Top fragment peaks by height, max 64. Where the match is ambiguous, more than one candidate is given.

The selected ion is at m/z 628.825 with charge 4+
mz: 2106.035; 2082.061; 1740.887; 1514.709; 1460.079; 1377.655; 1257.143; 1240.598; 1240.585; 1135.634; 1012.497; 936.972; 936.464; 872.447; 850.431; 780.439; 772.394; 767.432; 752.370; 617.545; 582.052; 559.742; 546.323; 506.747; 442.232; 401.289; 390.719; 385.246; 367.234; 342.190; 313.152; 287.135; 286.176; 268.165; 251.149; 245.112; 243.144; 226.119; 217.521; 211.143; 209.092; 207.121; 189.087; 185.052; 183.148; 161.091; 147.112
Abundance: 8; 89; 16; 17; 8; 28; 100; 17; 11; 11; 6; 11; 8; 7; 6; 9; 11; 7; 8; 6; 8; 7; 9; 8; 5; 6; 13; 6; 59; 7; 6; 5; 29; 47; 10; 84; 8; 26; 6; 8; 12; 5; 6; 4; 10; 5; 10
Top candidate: TSNKPLMIIHHLDECPHSQALK
Assignment confidence: confident
Chemical formula: C109H178N32O32S2; Calculated mass: 2511.2726 Da; Protein: Anterior gradient protein 2 homolog (AGR2, O95994); Observed mass: 2511.271 Da
Fragment matches:
y1	147.112
y5	546.323
y6^2	342.190
y7	780.439
y7^2	390.719
y8^2	442.232
y9	1012.497
y9^2	506.747
y11	1240.598
y12	1377.655
y13	1514.709
y15	1740.887
y16^2	936.464
y18	2082.061
b2	189.087
b7	772.394
b10	1135.634
a2	161.091
internal SQA	287.135
y16^2 13C	936.972

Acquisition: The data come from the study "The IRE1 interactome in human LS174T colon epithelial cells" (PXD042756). Material from Homo sapiens was analysed. Sample conditions: strain: LS174T; material: colon epithelial cell line. The digest was prepared with trypsin. The instrument was Q Exactive. Processing: isotope clusters collapsed and converted to charge 1; other peaks left as measured.